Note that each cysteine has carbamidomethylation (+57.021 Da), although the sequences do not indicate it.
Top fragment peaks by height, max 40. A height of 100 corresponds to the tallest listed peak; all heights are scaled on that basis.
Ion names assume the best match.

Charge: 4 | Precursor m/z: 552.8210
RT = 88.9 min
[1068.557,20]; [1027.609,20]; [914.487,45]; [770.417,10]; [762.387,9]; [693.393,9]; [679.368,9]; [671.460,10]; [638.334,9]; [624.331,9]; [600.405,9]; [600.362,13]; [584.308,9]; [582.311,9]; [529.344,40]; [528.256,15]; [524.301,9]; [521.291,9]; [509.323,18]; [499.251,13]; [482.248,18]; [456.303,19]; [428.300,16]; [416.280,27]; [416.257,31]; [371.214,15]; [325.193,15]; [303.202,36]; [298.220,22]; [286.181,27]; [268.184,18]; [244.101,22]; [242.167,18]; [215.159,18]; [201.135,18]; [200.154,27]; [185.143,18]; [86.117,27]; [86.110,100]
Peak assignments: y4+ (416.26); y5+ (529.34); y6+ (600.36); y9+ (914.49); y10+ (1027.61); b3+ (286.18); b9+ (770.42); b12+ (1068.56); b4-H2O+ (325.19); b6-H2O+ (509.32)
Suggested sequence: LTAGLAGADLANIINEAALLAGR
Confidence: fairly high
Modifications: none
Error: +12.4 ppm
Backbone bonds with an ion: 8 of 22
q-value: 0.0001
Precursor neutral mass: 2207.255 Da

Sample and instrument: Digestion was done with trypsin.